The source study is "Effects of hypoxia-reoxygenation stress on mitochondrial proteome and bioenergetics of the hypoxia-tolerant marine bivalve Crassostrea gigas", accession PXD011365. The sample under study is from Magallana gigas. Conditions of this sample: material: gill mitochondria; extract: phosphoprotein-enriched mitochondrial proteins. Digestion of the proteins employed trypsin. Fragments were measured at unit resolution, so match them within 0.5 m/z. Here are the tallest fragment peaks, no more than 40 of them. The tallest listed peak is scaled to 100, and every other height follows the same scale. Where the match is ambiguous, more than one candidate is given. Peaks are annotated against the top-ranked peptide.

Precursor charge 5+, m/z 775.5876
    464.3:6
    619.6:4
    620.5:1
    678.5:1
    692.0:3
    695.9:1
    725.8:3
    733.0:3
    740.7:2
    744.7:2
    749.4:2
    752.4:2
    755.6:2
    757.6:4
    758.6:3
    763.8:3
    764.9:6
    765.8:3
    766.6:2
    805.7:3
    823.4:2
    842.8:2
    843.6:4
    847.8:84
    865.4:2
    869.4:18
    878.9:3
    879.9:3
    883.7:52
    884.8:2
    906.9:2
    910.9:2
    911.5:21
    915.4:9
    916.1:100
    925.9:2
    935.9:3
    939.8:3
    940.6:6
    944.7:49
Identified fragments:
869.4 y16^2
883.7 y24^3
First choice: VDEGSPAEAAGLKEGDRIVEIN[+0.9840]GTNIGNENHQQVVGR, probability 30%; else VDEGSPAEAAGLKEGDRIVEINGTNIGNENHQQVVGR isolated at M+1, probability 5%
Observed mass: 3872.902 Da